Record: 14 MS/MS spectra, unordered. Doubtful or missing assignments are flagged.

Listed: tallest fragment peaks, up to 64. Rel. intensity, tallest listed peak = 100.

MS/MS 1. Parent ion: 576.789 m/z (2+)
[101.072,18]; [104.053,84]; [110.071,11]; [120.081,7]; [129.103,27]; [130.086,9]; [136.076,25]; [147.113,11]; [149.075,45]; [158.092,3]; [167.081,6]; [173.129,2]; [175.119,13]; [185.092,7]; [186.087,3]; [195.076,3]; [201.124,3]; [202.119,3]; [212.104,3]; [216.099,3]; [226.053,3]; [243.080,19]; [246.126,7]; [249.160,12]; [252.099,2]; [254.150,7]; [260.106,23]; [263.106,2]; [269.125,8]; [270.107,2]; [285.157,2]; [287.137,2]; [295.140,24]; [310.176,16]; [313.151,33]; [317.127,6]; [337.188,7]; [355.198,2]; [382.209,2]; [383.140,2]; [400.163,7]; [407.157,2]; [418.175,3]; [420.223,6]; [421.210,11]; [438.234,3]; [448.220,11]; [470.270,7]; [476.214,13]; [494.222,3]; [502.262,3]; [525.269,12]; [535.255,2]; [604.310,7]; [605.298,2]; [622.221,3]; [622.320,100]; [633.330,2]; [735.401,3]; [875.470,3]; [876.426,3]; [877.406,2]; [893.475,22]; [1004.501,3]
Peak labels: y1 +K 147.113, y2 +Y 310.176, y3 +Q 438.234, y4 +S 525.269, y5 +P 622.320, y6 +I 735.401, y8 +GT 893.475, b2 +MQ 260.106, b3 +G 317.127, b4 +T 418.175, y1-H2O 129.103, y1-NH3 130.086, y3-H2O 420.223, y3-NH3 421.210, y5-H2O 604.310, y5-NH3 605.298, y8-H2O 875.470, y9-NH3 1004.501, y9-H2O^2 502.262, b2-NH3 243.080, b4-H2O 400.163, int QG-CO 158.092, int PS-H2O 167.081, int PS 185.092, int QG 186.087, int SQ 216.099, int QGT-H2O 269.125, int QGT 287.137, int PSQ-H2O 295.140, int PSQ 313.151, int PSQY 476.214, Q immonium 101.072, M immonium 104.053, Y immonium 136.076
Candidates:
1. MQGTIPSQYK	0.99
Monoisotopic mass: 1151.5645 Da; Share of listed intensity explained: 75%; Bond coverage: 8 of 9; Protein's organism: Neurospora crassa

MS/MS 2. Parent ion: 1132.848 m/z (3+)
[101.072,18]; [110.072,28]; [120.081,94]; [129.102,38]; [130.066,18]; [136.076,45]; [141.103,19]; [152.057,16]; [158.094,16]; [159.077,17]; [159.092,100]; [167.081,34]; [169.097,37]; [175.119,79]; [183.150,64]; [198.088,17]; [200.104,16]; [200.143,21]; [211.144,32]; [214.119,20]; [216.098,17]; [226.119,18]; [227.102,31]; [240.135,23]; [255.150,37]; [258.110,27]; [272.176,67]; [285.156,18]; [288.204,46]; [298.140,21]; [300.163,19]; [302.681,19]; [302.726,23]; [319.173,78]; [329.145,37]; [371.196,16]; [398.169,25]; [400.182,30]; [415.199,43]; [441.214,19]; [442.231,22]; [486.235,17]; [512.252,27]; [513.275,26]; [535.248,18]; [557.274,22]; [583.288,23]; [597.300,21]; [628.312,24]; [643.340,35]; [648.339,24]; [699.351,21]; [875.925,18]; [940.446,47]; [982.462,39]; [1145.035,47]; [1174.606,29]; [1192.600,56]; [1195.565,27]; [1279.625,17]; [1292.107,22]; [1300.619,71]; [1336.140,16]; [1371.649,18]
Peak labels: y1 +R 175.119, y2 +I 288.204, y5 +PEE 643.340, y14^2 875.925, y15^2 +E 940.446, b3 +WLD 415.199, b4 +A 486.235, b5 +A 557.274, b6 +A 628.312, b7 +A 699.351, y1-NH3 158.094, y20-H3PO4^2 1145.035, y23-H3PO4^2 1300.619, y24-H3PO4^2 1336.140, y25-H3PO4^2 1371.649, a2 272.176, int AP-CO 141.103, int AP 169.097, int PL-CO 183.150, int PL 211.144, int AAA 214.119, int PE 227.102, int AAP 240.135, int QE 258.110, int AAAA 285.156, int DAAA 329.145, int LDAA 371.196, Q immonium 101.072, F immonium 120.081, W immonium 159.092
Candidates:
1. WLDAAAAPLTPGS[Phospho]ADEGQEFDFERVPEEIR	0.80
2. WLDAAAAPLT[Phospho]PGSADEGQEFDFERVPEEIR	0.10
Protein's organism: Neurospora crassa

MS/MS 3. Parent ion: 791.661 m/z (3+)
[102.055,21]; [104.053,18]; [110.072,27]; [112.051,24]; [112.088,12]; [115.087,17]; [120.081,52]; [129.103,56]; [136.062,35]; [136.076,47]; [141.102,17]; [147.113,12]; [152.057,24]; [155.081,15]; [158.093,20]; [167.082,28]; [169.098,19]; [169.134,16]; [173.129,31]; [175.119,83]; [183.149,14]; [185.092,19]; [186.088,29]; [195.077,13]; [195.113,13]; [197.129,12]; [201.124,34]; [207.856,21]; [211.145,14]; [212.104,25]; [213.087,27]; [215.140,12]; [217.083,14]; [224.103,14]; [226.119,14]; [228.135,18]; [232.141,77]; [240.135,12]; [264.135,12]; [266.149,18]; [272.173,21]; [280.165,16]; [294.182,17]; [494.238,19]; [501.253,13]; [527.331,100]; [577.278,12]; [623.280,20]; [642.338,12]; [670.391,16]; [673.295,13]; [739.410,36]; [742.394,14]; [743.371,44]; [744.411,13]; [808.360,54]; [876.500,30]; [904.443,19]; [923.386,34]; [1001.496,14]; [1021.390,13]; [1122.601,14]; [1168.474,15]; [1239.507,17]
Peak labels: y1 +R 175.119, y2 +G 232.141, y4 +FD 494.238, y5 +E 623.280, y7 +GQ 808.360, y8 +D 923.386, y10 +NM 1168.474, y11 +A 1239.507, b10 1021.390, y1-NH3 158.093, E immonium 102.055, M immonium 104.053, R-NH3 immonium 112.088, F immonium 120.081, Y immonium 136.076
Candidates:
1. YGNDADAENAIANMDGQEFDGR	0.90
Monoisotopic mass: 2371.9611 Da; Share of listed intensity explained: 32%; Bond coverage: 9 of 21; Protein's organism: Neurospora crassa

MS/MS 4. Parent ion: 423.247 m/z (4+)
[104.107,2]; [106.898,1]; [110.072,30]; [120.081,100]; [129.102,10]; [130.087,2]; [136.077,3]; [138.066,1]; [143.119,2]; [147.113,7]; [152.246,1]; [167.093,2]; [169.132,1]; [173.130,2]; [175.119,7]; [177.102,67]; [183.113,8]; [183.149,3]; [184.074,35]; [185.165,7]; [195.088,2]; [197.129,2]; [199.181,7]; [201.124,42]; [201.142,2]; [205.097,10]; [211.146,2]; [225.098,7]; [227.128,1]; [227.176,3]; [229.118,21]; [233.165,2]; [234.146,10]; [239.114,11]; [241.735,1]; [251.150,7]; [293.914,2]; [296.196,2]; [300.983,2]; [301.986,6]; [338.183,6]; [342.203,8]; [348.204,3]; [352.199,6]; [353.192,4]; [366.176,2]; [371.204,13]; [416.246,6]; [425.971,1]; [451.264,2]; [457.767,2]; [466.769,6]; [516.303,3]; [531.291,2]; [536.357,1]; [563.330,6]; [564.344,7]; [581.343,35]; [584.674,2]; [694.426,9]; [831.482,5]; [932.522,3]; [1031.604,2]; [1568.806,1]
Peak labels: y1 +K 147.113, y2 +S 234.146, y3 +H 371.204, y5 +PL 581.343, y6 +L 694.426, y7 +H 831.482, y7^2 416.246, y8 +T 932.522, y8^2 466.769, y9 +V 1031.604, y9^2 516.303, b2 +GF 205.097, y1-H2O 129.102, y1-NH3 130.087, y3-H2O 353.192, y5-H2O 563.330, y8-H2O^2 457.767, a2 177.102, int VT-CO 173.130, int VT-H2O 183.113, int LP-CO 183.149, int LL-CO 199.181, int VT 201.124, int LP 211.146, int HS 225.098, int LL 227.176, int LD 229.118, int TH 239.114, int HL 251.150, int VTH 338.183, int LDL 342.203, int HLP 348.204, int THL 352.199, int LVTH 451.264, H immonium 110.072, F immonium 120.081
Candidates:
1. GFLDLLVTHLPLHSK	0.99
Monoisotopic mass: 1688.9614 Da; Share of listed intensity explained: 82%; Bond coverage: 9 of 14; Protein's organism: Neurospora crassa

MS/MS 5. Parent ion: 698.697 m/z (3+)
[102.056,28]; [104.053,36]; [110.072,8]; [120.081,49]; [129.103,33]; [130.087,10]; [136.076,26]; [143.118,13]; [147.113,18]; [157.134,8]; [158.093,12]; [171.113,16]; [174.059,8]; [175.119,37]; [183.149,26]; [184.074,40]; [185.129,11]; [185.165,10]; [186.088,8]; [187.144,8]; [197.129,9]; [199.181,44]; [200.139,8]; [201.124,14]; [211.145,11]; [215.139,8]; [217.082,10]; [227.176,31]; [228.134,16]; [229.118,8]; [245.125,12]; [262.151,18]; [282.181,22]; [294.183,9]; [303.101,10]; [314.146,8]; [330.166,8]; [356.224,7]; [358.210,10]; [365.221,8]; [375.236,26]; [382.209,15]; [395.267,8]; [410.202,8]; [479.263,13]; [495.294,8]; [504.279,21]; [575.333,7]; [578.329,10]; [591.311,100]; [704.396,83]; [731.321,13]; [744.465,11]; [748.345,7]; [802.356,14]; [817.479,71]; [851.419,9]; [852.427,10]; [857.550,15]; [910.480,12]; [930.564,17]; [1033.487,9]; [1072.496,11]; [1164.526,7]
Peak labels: y1 +R 175.119, y2 +S 262.151, y3 +L 375.236, y4 +E 504.279, y5 +S 591.311, y6 +L 704.396, y7 +L 817.479, y8 +I 930.564, b2 +LL 227.176, b9 1033.487, b10 +M 1164.526, y1-NH3 158.093, y2-NH3 245.125, y3-NH3 358.210, b6-NH3 731.321, a2 199.181, int NI-CO 200.139, int LS 201.124, int SE 217.082, int NI 228.134, int ID 229.118, int LSE 330.166, E immonium 102.056, M immonium 104.053, Y immonium 136.076
Candidates:
1. LLEYDNIDGMILLSELSR	0.99
Monoisotopic mass: 2093.0715 Da; Share of listed intensity explained: 56%; Bond coverage: 10 of 17; Protein's organism: Neurospora crassa

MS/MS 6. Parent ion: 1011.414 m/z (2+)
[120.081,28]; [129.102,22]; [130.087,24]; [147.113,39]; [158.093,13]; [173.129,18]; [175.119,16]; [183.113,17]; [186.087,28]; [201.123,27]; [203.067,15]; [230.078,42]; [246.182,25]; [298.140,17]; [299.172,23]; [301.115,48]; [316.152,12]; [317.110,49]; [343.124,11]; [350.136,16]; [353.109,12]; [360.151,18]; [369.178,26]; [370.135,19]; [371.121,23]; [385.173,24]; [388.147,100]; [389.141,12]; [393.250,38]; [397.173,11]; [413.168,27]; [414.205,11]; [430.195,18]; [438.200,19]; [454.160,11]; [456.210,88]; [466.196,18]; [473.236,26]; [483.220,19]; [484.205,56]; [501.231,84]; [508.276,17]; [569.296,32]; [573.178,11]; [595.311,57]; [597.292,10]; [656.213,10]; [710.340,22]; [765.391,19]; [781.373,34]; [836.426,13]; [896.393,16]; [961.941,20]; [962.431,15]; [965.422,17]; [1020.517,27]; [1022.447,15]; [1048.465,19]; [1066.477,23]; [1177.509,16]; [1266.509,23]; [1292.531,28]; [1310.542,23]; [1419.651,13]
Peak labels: y1 +K 147.113, y2 +V 246.182, y3 +F 393.250, y4 +D 508.276, y5 +S 595.311, y6 +D 710.340, y7 +A 781.373, y8 +D 896.393, b2 +LS 201.123, b3 +D 316.152, b4 +N 430.195, b5 +A 501.231, y1-H2O 129.102, y1-NH3 130.087, y9-H3PO4 965.422, y10-H3PO4 1066.477, y12-H3PO4 1310.542, b2-H2O 183.113, b3-H2O 298.140, b4-NH3 413.168, b5-H2O 483.220, b5-NH3 484.205, b6-NH3 597.292, a2 173.129, a5 473.236, precursor-H3PO4^2 962.431, int NA-CO 158.093, int NA 186.087, int SD 203.067, int DN 230.078, int NAI 299.172, int DNA 301.115, int SDN 317.110, int SDF 350.136, int SDNA 388.147, F immonium 120.081
Candidates:
1. LSDNAIDETS[Phospho]DADSDFVK	0.50
2. LSDNAIDET[Phospho]SDADSDFVK	0.50
Protein's organism: Neurospora crassa

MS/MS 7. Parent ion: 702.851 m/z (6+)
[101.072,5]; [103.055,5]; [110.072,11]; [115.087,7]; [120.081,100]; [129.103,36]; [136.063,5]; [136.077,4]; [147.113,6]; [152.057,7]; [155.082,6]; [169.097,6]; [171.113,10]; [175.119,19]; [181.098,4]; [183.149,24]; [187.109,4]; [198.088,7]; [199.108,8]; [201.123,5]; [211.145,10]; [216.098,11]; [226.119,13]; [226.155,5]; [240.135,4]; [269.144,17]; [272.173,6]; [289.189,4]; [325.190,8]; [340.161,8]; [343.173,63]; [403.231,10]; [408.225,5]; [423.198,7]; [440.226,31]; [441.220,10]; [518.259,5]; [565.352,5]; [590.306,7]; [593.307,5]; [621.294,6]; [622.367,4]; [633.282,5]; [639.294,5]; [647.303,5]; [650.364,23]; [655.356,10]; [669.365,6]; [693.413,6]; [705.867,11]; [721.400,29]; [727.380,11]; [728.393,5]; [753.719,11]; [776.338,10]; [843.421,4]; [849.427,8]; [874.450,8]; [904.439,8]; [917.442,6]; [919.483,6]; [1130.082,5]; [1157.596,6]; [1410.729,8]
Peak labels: y1 +R 175.119, y3 +LD 403.231, y4 +D 518.259, y5 +E 647.303, y6 +E 776.338, y7 +K 904.439, b3 +RAD 343.173, b4 +P 440.226, b5^2 +P 269.144, b6 +I 650.364, b7 +A 721.400, y13-H3PO4 1410.729, y13-H3PO4^2 705.867, y21-H3PO4^2 1130.082, b4-NH3 423.198, a6 622.367, int PLN 325.190, int PQN 340.161, int PISSHA 593.307, Q immonium 101.072, H immonium 110.072
Candidates:
1. RADPPIAPTPQNTPLNTAPISSHAQQPGVAS[Phospho]IKEEDLDR	0.85
Monoisotopic mass: 4211.0648 Da; Share of listed intensity explained: 41%; Bond coverage: 11 of 38; Protein's organism: Neurospora crassa

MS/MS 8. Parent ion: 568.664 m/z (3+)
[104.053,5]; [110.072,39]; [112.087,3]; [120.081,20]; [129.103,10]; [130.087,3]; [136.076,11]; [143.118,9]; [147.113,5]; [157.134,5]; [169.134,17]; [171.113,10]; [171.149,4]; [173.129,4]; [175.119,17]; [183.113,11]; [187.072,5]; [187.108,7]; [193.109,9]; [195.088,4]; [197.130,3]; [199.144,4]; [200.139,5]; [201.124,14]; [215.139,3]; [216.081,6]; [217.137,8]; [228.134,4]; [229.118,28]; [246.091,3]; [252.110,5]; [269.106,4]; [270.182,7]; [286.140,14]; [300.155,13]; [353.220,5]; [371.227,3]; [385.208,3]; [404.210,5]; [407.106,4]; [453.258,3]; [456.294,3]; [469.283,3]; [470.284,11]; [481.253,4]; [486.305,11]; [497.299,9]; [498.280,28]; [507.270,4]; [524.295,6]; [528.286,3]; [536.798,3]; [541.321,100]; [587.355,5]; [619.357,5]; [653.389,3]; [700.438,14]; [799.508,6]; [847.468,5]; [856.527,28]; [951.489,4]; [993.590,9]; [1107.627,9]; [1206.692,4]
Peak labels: y1 +R 175.119, y4 +PIT 486.305, y5 +T 587.355, y6 +L 700.438, y7 +V 799.508, y8 +G 856.527, y9 +H 993.590, y9^2 497.299, y10 +N 1107.627, y11 +V 1206.692, y12^2 +V 653.389, b2 +LD 229.118, b3 +A 300.155, y4-NH3 469.283, a2 201.124, int AVV 270.182, int DAV 286.140, int GVLT 371.227, int DAVV 385.208, H immonium 110.072, R-NH3 immonium 112.087
Candidates:
1. LDAVVVNHGVLTPITR	0.99
Monoisotopic mass: 1702.9730 Da; Share of listed intensity explained: 39%; Bond coverage: 12 of 15; Protein's organism: Neurospora crassa

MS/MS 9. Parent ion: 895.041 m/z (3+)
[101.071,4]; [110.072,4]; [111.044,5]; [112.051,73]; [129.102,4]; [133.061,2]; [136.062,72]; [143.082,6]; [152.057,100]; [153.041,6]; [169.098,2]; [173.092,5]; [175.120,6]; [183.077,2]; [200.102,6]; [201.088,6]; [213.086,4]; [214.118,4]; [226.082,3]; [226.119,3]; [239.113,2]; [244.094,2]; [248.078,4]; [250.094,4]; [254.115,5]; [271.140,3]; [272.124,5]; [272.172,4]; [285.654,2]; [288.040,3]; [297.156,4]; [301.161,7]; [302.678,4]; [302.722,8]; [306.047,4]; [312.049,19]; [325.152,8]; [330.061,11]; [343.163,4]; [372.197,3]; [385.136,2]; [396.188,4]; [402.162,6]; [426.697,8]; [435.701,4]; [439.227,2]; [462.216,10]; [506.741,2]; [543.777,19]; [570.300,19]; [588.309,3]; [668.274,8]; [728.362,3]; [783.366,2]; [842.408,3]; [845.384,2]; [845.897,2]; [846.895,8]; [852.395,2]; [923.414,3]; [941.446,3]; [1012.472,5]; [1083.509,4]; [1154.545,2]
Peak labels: y1 +R 175.120, y6 668.274, b2 +HT 239.113, b4 +SI 439.227, b7 +SEQ 783.366, b8^2 +S 435.701, b9 +A 941.446, b10 +A 1012.472, b10^2 506.741, b11 +A 1083.509, b12 +A 1154.545, y3-H3PO4 301.161, y4-H3PO4 372.197, y6-H3PO4 570.300, y6-H3PO4^2 285.654, y8-H3PO4 728.362, y9-H3PO4 842.408, b8-H2O 852.395, b8-H2O^2 426.697, b9-H2O 923.414, b9-H2O^2 462.216, Q immonium 101.071, H immonium 110.072
Candidates:
1. HTSISEQSAAAAQDSGSDNGTPTAGS[Phospho]R	0.85
Monoisotopic mass: 2682.1155 Da; Share of listed intensity explained: 20%; Bond coverage: 10 of 26; Protein's organism: Neurospora crassa

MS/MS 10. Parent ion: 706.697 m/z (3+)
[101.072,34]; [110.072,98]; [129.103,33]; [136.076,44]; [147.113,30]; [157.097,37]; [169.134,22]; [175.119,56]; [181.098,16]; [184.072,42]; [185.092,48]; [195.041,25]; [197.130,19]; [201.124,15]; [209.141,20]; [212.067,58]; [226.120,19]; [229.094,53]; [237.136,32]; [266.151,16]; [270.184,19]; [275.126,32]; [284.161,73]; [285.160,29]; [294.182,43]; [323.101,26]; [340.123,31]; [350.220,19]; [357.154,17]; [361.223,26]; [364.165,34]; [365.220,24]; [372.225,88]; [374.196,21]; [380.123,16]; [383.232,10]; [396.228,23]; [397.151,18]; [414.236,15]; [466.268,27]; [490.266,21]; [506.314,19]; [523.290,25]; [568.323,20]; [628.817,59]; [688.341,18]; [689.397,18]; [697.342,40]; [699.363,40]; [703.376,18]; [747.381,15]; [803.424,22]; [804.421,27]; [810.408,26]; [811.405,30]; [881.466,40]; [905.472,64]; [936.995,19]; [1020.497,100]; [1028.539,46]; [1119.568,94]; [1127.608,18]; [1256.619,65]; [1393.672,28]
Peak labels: y1 +R 175.119, y3 +SV 361.223, y4 +E 490.266, y6 +NV 703.376, y7 +T 804.421, y8 +T 905.472, y9 +D 1020.497, y10 +V 1119.568, y11 +H 1256.619, y11^2 628.817, y12 +H 1393.672, y12^2 697.342, y14^2 +IV 803.424, y16^2 +GV 881.466, b2 +NN 229.094, b3 +Q 357.154, y12-H2O^2 688.341, y17-NH3^2 936.995, b2-NH3 212.067, b3-NH3 340.123, b4-NH3 397.151, b13-H2O^2 699.363, int GV-CO 129.103, int GV 157.097, int VH-CO 209.141, int VH 237.136, int GVI 270.184, int HH 275.126, int IVH 350.220, int VHH 374.196, Q immonium 101.072, H immonium 110.072
Candidates:
1. NNQGVIVHHVDTTNVESVR	0.99
Monoisotopic mass: 2117.0614 Da; Share of listed intensity explained: 58%; Bond coverage: 13 of 18; Protein's organism: Neurospora crassa

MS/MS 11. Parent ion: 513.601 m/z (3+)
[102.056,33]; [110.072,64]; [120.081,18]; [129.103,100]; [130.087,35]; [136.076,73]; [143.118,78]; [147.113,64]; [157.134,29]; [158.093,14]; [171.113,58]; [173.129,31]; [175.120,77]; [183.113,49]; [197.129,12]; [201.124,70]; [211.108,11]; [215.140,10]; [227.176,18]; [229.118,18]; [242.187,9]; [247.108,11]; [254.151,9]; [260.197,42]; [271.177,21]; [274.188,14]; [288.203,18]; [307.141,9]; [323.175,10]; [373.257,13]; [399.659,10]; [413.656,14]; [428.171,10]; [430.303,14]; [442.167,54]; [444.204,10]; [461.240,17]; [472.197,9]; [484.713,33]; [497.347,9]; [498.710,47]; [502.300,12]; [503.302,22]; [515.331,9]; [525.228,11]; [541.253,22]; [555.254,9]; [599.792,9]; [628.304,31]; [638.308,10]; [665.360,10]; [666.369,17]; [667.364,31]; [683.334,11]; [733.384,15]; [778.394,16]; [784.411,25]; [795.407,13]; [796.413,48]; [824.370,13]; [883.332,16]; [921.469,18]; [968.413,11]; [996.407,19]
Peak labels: y1 +K 147.113, y2 +L 260.197, y4 +GI 430.303, y7 +GC[Carbamidomethyl]H 784.411, y8 +H 921.469, y8^2 461.240, y11^2 +GGY 599.792, y12^2 +G 628.304, b2 +VA 171.113, b11^2 555.254, y1-H2O 129.103, y1-NH3 130.087, y2-H2O 242.187, a2 143.118, H immonium 110.072, Y immonium 136.076
Candidates:
1. VAIGGGYHGC[Carbamidomethyl]HGILK	0.99
Monoisotopic mass: 1537.7824 Da; Share of listed intensity explained: 39%; Bond coverage: 8 of 14; Protein's organism: Neurospora crassa

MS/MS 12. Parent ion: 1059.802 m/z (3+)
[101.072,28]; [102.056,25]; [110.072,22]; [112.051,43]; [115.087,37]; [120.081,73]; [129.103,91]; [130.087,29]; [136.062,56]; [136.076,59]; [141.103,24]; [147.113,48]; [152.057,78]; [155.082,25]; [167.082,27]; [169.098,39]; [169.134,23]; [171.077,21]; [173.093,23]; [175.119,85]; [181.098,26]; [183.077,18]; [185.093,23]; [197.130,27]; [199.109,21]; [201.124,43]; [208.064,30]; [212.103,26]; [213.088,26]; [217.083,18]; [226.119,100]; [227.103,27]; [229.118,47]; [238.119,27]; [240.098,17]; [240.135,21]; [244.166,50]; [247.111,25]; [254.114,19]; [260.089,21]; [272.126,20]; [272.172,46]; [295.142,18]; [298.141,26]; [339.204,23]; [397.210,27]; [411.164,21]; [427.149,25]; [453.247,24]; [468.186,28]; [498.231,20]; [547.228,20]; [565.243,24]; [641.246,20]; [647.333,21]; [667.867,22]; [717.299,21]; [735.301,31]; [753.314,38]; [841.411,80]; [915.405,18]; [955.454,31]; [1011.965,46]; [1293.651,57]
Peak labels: y1 +K 147.113, y3 +SY 397.210, y3^2 199.109, y7 841.411, y8 +N 955.454, y11 +PQL 1293.651, y11^2 647.333, y1-H2O 129.103, y1-NH3 130.087, b2-H2O 171.077, int GGP 212.103, int PEA 298.141, int PQL 339.204, int PQLN 453.247, int PGGTAN 498.231, Q immonium 101.072, E immonium 102.056, F immonium 120.081, Y immonium 136.076
Candidates:
1. STSGGGGPSTPGGTANMSGAAT[Phospho]PQLNPEAFSYK	0.15
2. STSGGGGPST[Phospho]PGGTANMSGAATPQLNPEAFSYK	0.10
3. S[Phospho]TSGGGGPSTPGGTANMSGAATPQLNPEAFSYK	0.10
4. STSGGGGPS[Phospho]TPGGTANMSGAATPQLNPEAFSYK	0.05

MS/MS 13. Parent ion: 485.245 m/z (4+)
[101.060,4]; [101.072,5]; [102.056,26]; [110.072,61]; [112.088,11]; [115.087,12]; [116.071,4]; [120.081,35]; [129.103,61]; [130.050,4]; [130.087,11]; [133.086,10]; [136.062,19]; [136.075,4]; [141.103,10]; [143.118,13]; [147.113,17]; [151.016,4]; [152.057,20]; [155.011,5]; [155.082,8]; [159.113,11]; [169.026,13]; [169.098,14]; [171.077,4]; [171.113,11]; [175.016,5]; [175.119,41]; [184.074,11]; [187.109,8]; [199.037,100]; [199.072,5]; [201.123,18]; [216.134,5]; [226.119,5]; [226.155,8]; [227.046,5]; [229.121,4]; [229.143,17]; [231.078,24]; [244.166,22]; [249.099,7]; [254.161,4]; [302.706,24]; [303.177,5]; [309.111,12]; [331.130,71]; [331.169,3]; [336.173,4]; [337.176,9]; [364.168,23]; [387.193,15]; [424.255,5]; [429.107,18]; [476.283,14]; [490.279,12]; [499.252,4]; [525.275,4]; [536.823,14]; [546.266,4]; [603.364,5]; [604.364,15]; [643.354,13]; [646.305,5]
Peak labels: y1 +K 147.113, y2 +P 244.166, y9^2 525.275, b2 +KS 216.134, b6 646.305, y1-H2O 129.103, y1-NH3 130.087, y2-H2O 226.155, y4-H3PO4 424.255, y9-H3PO4^2 476.283, b5-H2O 499.252, E immonium 102.056
Candidates:
1. KSDVSEAATPSSKKPT[Phospho]PK	0.60
2. KSDVSEAATPS[Phospho]SKKPTPK	0.15
3. KSDVSEAATPSS[Phospho]KKPTPK	0.10
Protein's organism: Neurospora crassa

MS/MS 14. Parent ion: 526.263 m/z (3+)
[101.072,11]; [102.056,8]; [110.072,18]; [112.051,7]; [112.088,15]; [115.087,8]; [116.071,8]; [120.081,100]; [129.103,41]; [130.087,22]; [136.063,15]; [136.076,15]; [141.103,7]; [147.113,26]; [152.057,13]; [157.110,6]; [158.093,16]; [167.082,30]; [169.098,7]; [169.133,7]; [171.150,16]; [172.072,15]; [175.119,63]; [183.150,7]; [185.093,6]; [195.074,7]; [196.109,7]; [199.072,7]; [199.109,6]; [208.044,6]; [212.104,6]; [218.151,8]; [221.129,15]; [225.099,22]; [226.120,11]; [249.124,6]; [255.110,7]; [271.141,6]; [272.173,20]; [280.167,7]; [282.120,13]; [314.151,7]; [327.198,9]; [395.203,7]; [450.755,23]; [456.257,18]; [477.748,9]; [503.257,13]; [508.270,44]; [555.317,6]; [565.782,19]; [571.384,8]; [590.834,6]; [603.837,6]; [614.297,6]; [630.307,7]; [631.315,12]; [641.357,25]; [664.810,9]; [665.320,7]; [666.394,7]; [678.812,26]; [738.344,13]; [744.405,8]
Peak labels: y1 +K 147.113, y5 571.384, b2 +SH 225.099, b3 +G 282.120, b4 +I 395.203, y1-H2O 129.103, y1-NH3 130.087, H immonium 110.072
Candidates:
1. SHGITTGNAS[Phospho]PTLIK	0.80

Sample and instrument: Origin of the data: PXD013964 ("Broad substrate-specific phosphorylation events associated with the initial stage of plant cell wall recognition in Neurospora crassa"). The biological source of the sample is Neurospora crassa. The proteins underwent trypsin digestion. The measurements were made on Q Exactive.